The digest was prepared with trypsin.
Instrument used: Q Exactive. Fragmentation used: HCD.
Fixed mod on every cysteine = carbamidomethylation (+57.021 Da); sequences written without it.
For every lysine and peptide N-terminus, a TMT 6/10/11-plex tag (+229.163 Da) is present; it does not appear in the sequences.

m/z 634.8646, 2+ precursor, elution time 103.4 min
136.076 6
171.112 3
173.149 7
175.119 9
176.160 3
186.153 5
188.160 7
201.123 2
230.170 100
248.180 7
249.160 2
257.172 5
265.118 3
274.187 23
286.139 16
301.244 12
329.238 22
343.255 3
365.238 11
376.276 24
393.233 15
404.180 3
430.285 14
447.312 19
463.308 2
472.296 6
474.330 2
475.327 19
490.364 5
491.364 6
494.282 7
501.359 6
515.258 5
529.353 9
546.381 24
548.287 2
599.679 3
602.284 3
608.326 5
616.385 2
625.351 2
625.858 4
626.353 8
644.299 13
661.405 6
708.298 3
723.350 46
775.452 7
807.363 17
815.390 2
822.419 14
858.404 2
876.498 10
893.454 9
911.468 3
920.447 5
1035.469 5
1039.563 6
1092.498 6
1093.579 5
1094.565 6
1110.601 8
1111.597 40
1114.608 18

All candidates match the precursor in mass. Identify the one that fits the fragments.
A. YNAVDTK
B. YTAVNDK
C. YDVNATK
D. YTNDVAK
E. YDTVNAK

D (YTNDVAK).

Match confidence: very strong, 99%
Fragment assignments:
136.08: Imm-Y
230.17: intact tag
286.14: int. DVA
365.24: a1
376.28: y1
393.23: b1
430.29: y2-17
447.31: y2
494.28: b2
529.35: y3-17
546.38: y3
608.33: b3
625.86: precursor-18^2+
626.35: precursor-17^2+
661.41: y4
723.35: b4
775.45: y5
822.42: b5
876.50: y6
893.45: b6